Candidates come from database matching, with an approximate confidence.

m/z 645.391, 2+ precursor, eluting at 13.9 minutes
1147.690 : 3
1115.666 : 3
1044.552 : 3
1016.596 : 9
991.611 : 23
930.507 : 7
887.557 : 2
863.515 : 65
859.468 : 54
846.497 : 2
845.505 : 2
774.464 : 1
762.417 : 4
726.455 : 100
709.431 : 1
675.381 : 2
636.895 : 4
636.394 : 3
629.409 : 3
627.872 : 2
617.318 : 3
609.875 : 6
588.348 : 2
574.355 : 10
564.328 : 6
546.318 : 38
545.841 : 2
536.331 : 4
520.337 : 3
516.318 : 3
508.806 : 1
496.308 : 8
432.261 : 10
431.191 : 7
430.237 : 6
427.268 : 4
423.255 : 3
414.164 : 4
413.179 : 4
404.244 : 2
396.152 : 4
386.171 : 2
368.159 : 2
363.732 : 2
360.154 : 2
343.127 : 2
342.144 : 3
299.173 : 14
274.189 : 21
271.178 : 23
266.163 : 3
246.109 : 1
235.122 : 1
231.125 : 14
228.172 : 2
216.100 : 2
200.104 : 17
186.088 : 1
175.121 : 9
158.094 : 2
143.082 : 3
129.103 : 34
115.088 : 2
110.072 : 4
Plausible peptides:
1) AAGVKHPLLEVR - 99%
Molecular formula: C58H100N18O15 | Monoisotopic mass: 1288.7616 Da | Explained intensity: 70% | Backbone bonds with an ion: 10 of 11 | Precursor neutral mass: 1288.767 Da
Ions assigned: 726.455 (y6), 863.515 (y7), 546.318 (b6-H2O), 991.611 (y8), 271.178 (a4), 274.189 (y2), 200.104 (b3), 299.173 (b4), 432.261 (y7 2+), 574.355 (y10 2+), 1016.596 (b10), 175.121 (y1), 496.308 (y8 2+), 564.328 (b6), 609.875 (y11 2+), 536.331 (a6), 110.072 (H immonium), 427.268 (b5), 636.895 (p-H2O 2+ iso1), 636.394 (p-H2O 2+), 423.255 (y7-H2O 2+), 143.082 (b2), 266.163 (internal KH), 516.318 (y4), 1115.666 (b11), 845.505 (y7-H2O), 228.172 (internal VK), 846.497 (y7-NH3), 115.088 (a2), 363.732 (y6 2+), 887.557 (b9), 545.841 (y9 2+), 158.094 (y1-NH3), 709.431 (y6-NH3), 774.464 (b8), 235.122 (internal HP), 508.806 (b10 2+)

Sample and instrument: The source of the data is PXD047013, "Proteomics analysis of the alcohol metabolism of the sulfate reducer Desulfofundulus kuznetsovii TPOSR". Sampled organism(s): Desulfofundulus sp. TPOSR. Sample details: strain: TPOSR (DSM 110707); genome: GCF_011393055.1; material: cells; treatment: methanol (20 mM) as electron donor; time: mid-exponential phase. enzyme=trypsin. Recorded with HCD fragmentation (instrument: Orbitrap Exploris 480).